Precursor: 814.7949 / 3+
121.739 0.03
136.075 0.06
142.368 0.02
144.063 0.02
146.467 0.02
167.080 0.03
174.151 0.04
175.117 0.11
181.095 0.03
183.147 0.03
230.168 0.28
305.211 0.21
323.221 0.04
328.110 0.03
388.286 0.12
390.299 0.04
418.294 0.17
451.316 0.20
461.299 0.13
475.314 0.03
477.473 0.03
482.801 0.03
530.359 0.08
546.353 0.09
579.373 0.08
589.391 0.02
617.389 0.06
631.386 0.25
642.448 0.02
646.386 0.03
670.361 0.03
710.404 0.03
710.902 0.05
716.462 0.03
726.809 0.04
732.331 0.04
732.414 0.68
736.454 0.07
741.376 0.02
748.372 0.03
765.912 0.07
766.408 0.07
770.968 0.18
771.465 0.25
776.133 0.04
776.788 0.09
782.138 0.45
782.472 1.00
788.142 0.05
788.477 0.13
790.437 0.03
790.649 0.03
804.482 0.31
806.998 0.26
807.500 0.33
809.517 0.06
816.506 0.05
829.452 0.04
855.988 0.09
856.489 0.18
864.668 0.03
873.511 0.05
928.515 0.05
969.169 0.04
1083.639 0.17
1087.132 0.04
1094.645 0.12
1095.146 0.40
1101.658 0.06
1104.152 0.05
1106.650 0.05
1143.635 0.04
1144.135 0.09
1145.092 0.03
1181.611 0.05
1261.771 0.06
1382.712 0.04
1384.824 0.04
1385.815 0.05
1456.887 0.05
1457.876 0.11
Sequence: (tmtpro)-LQADPK(tmtpro)PIS(ph)PQQK(tmtpro) (confidence 0.99)
PTMs: a TMTpro tag on the N-terminus, a TMTpro tag on K6, phosphorylation on S9 and a TMTpro tag on K13
Chemical formula: C88[13C]21H184N21[15N]6O32P
Error: -9.7 ppm
Share of listed intensity explained: 59%
Bond coverage: 9 of 12
Precursor neutral mass: 2441.363 Da
Order taken from the database: P5-K6, P7-I8, P10-Q11
Labelled peaks:
305.211 intact tag
390.299 a1
418.294 b1
451.316 y1
546.353 b2
579.373 y2
589.391 a3
617.389 b3
631.386 b6^2
732.414 b4
736.454 b8^2
770.968 b9-H3PO4^2
771.465 b9-H3PO4^2 M+1
782.138 precursor-H3PO4^3
782.472 precursor-H3PO4^3 M+1
804.482 y4
806.998 y9-H3PO4^2
807.500 y9-H3PO4^2 M+1
855.988 y9^2
873.511 y5-H3PO4
1083.639 y7-H3PO4
1181.611 y7
1261.771 b6

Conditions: Organisms in this study: Homo sapiens and Bos taurus. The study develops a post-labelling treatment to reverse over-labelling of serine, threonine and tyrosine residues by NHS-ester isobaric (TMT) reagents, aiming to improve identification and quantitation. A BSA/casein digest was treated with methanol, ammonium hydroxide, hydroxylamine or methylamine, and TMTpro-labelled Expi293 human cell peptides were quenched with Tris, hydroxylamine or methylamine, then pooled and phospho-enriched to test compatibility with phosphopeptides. Experimental condition: strain: Expi293; material: cell line tryptic peptides; treatment: pooled quench conditions; extract: phosphopeptide enriched (Zr IMAC); pooled channels: Tris, hydroxylamine, methylamine quench. The proteins underwent trypsin digestion. Mass spectrometer Orbitrap Ascend, fragmentation HCD.